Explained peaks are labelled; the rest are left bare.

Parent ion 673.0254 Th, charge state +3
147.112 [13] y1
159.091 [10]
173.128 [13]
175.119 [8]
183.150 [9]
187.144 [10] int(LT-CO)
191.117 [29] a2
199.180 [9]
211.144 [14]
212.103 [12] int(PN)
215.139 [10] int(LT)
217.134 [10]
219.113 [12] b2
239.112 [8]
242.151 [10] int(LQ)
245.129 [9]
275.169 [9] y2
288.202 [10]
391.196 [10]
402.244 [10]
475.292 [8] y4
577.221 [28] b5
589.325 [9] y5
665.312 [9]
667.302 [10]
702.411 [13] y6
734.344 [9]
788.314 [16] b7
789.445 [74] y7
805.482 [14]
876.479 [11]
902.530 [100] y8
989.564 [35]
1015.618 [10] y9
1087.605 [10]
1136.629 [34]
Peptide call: FAENDPNLTLLSINSLQK
Assignment confidence: 0.99
Mods: none
Chemical formula: C89H145N23O30
Calculated monoisotopic mass: 2016.0528 Da
Precursor mass error: +0.8 ppm
From protein: AP-3 complex subunit beta (APL6, P46682)
Protein's organism: Saccharomyces cerevisiae
Precursor neutral mass: 2016.054 Da
Order taken from the database: F1-A2, E3-D5, P6-N7, L8-T9, S15-L16

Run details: Sample source (organism): Saccharomyces cerevisiae. Peptides were produced with trypsin as the protease. Instrument for these spectra: Q Exactive.